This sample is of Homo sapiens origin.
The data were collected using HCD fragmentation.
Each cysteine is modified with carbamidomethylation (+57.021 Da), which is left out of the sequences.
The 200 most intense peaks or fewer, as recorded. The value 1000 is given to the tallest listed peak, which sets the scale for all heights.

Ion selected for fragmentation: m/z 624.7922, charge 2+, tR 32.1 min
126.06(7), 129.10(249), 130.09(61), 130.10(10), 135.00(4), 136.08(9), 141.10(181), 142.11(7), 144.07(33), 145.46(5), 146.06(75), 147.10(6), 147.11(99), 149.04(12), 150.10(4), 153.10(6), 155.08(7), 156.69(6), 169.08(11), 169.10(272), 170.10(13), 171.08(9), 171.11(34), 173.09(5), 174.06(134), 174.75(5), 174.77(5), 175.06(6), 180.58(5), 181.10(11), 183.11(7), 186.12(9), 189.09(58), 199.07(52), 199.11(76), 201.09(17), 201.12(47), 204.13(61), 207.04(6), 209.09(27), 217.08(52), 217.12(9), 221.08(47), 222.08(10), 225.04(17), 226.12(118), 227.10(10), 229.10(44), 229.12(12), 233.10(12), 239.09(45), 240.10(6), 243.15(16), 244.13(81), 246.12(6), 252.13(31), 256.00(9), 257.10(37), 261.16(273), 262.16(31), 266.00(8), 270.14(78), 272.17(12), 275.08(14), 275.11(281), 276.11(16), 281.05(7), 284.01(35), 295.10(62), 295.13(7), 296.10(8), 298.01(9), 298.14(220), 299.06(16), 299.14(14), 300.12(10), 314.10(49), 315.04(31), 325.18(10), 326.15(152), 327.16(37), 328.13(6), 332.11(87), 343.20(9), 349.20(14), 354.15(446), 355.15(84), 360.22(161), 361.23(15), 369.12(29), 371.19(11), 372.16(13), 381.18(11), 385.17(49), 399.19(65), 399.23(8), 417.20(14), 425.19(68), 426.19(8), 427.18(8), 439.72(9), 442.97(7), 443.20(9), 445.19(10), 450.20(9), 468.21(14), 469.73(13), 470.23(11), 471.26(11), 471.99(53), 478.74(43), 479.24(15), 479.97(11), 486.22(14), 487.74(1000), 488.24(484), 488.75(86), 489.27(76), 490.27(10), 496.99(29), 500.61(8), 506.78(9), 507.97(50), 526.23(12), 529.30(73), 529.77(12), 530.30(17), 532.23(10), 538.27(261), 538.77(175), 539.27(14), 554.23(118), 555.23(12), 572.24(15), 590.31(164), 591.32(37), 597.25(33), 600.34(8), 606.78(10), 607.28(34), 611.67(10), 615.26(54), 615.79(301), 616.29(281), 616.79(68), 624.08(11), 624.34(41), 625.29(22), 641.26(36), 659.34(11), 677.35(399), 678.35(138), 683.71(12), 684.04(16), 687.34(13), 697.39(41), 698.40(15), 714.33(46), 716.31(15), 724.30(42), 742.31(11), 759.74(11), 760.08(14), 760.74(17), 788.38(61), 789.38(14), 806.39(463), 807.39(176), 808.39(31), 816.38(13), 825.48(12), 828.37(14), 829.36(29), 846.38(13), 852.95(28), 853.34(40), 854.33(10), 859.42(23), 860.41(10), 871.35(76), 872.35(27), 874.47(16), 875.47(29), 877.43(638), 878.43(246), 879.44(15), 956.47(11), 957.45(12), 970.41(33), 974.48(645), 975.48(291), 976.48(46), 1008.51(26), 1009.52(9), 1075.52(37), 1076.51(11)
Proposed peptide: [+42.0106]-MTPAESTEVNK
Confidence: 99%
Other contenders: none
Modified residues: acetylation on the N-terminus
Precursor error: -0.4 ppm
Backbone bonds with an ion: 10 of 10
Source protein: Reticulon-1 (RTN1, Q16799)
Protein positions: 170-180
Order not shown by the fragments: none
Fragment matches: 129.10 [y1-18], 130.09 [y1-17], 130.10 [y1-18 13C], 141.10 [PA-28 internal], 142.11 [PA-28 internal 13C], 146.06 [a1], 147.11 [y1], 169.10 [PA internal], 170.10 [PA internal 13C], 171.08 [ST-18 internal], 171.11 [TP-28 internal], 173.09 [AE-28 internal], 174.06 [b1], 175.06 [b1 13C], 181.10 [TP-18 internal], 189.09 [ST internal], 199.07 [ES-18 internal], 199.11 [TP internal], 201.09 [AE internal], 201.12 [EV-28 internal], 217.08 [ES internal], 229.12 [EV internal], 243.15 [y2-18], 244.13 [y2-17], 252.13 [TPA-18 internal], 257.10 [b2-18], 261.16 [y2], 262.16 [y2 13C], 270.14 [TPA internal], 275.11 [b2], 276.11 [b2 13C], 298.14 [PAE internal], 299.14 [PAE internal 13C], 343.20 [y3-17], 354.15 [b3-18], 355.15 [b3-18 13C], 360.22 [y3], 361.23 [y3 13C], 372.16 [b3], 385.17 [PAES internal], 399.19 [TPAE internal], 417.20 [STEV internal], 425.19 [b4-18], 426.19 [b4-18 13C], 443.20 [b4], 471.26 [y4-18], 478.74 [y9-18(2+)], 479.24 [y9-18(2+) 13C], 486.22 [PAEST internal], 487.74 [y9(2+)], 488.24 [y9(2+) 13C], 488.75 [y9(2+) 13C2], 489.27 [y4], 490.27 [y4 13C], 538.27 [y10(2+)], 538.77 [y10(2+) 13C], 539.27 [y10(2+) 13C2], 554.23 [b5-18], 555.23 [b5-18 13C], 572.24 [b5], 590.31 [y5], 591.32 [y5 13C], 615.26 [PAESTE internal], 615.79 [precursor-18(2+)], 616.29 [precursor-18(2+) 13C], 616.79 [precursor-18(2+) 13C2], 641.26 [b6-18], 677.35 [y6], 678.35 [y6 13C], 742.31 [b7-18], 788.38 [y7-18], 789.38 [y7-18 13C], 806.39 [y7], 807.39 [y7 13C], 808.39 [y7 13C2], 859.42 [y8-18], 871.35 [b8-18], 872.35 [b8-18 13C], 877.43 [y8], 878.43 [y8 13C], 879.44 [y8 13C2], 956.47 [y9-18], 957.45 [y9-17], 974.48 [y9], 975.48 [y9 13C], 976.48 [y9 13C2], 1075.52 [y10]